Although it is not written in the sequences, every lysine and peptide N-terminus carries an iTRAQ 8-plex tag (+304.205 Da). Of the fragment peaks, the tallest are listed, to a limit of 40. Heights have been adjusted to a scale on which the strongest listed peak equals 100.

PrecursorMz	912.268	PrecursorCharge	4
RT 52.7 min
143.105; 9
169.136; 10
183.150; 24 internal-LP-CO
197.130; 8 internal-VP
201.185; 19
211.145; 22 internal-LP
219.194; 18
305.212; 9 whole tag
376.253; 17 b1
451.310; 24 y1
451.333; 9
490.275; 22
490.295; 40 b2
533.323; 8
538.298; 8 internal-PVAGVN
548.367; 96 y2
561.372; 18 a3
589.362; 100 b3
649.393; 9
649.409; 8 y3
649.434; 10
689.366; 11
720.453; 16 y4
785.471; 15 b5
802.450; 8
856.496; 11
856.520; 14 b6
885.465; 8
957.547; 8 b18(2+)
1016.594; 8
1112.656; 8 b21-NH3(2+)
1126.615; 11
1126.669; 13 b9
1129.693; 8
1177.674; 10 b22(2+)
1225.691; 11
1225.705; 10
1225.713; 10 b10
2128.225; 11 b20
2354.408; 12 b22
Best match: ANVPVAGVNVPVIGGHAGITILPLFSQATPK
Est. probability: 0.90
Modified residues: only the fixed ones
Elemental formula: C154[13C]14H277N43[15N]2O44
Intensity explained: 71%
Cleavages seen: 14 of 30
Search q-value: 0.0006

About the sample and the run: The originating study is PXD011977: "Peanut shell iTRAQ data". Sampled organism(s): Arachis hypogaea. Recorded for this sample: run type: fraction series; material: shell; extract: high-pH reversed-phase peptide fraction; itraq channels: mixed treatment conditions. Cleavage enzyme: trypsin. Spectrometer: TripleTOF 5600.